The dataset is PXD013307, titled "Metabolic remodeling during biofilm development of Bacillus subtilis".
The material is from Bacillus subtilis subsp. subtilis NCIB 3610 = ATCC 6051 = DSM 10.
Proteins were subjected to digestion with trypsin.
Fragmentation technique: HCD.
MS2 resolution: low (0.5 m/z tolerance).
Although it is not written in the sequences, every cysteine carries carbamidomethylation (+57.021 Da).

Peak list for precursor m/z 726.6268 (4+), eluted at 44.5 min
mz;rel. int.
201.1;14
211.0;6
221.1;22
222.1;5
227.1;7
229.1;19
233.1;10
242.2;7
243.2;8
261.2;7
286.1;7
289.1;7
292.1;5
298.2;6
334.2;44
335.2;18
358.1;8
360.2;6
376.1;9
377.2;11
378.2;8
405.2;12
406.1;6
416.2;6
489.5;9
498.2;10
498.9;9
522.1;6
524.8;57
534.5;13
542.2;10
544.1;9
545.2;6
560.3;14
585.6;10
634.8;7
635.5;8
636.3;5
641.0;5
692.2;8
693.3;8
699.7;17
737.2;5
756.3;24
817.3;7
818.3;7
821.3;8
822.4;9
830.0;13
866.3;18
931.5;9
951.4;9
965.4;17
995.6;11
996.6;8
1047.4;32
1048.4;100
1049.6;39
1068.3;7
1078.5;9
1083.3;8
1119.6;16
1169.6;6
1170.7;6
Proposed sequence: LDEADPISQNYFLEVSSPGAERPLKK [confident, 99%]
Elemental formula: C129H203N33O43
Theoretical neutral mass: 2902.4713 Da
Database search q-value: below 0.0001
Measured neutral mass: 2902.478 Da
Residues the ladder does not order: L1-D2, A4-D5, P6-Y11, P18-R22, P23-K26
Peak identities: y14²⁺ 756.3, b2 229.1, y13²⁺ 699.7, a2 201.1, y15²⁺ 830.0, y9 995.6, y11²⁺ 585.6, b10²⁺ or y10²⁺ 542.2, b9-H2O 951.4, b5 544.1, y9 M+1 996.6, y4²⁺ 243.2, b3 358.1, y12²⁺ 634.8, b14²⁺ 818.3, y11 1169.6, b2-H2O 211.0